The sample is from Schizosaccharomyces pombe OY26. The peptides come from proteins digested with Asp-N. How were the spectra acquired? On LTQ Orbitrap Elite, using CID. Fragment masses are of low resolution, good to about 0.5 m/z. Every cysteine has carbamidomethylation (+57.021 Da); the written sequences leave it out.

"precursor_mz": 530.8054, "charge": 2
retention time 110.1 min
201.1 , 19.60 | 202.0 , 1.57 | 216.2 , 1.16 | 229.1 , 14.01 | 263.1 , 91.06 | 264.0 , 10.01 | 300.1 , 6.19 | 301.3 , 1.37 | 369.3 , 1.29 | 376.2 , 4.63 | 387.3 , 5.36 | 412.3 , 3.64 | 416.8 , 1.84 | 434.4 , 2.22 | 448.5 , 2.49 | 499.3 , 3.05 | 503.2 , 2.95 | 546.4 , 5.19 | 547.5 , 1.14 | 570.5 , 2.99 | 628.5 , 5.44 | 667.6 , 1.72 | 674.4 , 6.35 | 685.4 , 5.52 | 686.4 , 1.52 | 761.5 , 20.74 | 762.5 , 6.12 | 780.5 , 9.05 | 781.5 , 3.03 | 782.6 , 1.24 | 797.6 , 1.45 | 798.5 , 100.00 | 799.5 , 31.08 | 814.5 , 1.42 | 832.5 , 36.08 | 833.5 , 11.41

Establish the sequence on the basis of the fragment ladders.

The 2+ precursor at m/z 530.8054 corresponds to a neutral mass of 1059.596 Da.

y series (read from the C-terminus; start 19.018, water plus a proton):
y2 263.1: +244.1 = a mass that would fit D + E, or F + P, or L/I + M, or M(+15.99) + P
y3 376.2: +113.1 = L/I
y5 546.4: +170.2 = a mass that would fit A + V, or G + L/I
y6 674.4: +128.0 = K/Q
y7 761.5: +87.1 = S
y8 832.5: +71.0 = A
Delta mass, final y ion to intact peptide (MH+): 228.1 = a mass that would fit D + L/I, or E + V, or M + P, or N + N

b ladder as read from the N-terminus, with a proton (1.007) as the base:
b2 229.1: +228.1 = a mass that would fit D + L/I, or E + V, or M + P, or N + N
b3 300.1: +71.0 = A
b4 387.3: +87.2 = S
b6 628.5: +241.2 = a mass that would fit K/Q + L/I
b7 685.4: +56.9 = G
b8 798.5: +113.1 = L/I
From the final b ion to the whole peptide (MH+ minus water): 244.1 = a mass that would fit D + E, or F + P, or L/I + M, or M(+15.99) + P

From b 628.5, y 546.4 and the neutral mass: 113.3 = L/I

What the steps support is [228.1]AS(K/Q)LGL[244.1]; they leave the rest open. Read L as L or I.

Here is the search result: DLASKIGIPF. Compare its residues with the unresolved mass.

DL weighs 228.111, for the gap of 228.1.
PF weighs 244.121, for the gap of 244.1.
Total: 1059.596 Da calculated, 1059.596 Da from the precursor.

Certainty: high, 99%
Fragment assignments:
m/z 201.1: a2
m/z 229.1: b2
m/z 263.1: y2
m/z 300.1: b3
m/z 376.2: y3
m/z 387.3: b4
m/z 546.4: y5
m/z 547.5: y5 isotope
m/z 628.5: b6
m/z 674.4: y6
m/z 685.4: b7
m/z 686.4: b7 isotope
m/z 761.5: y7
m/z 762.5: y7 isotope
m/z 780.5: b8-H2O
m/z 798.5: b8
m/z 799.5: b8 isotope
m/z 814.5: y8-H2O
m/z 832.5: y8
m/z 833.5: y8 isotope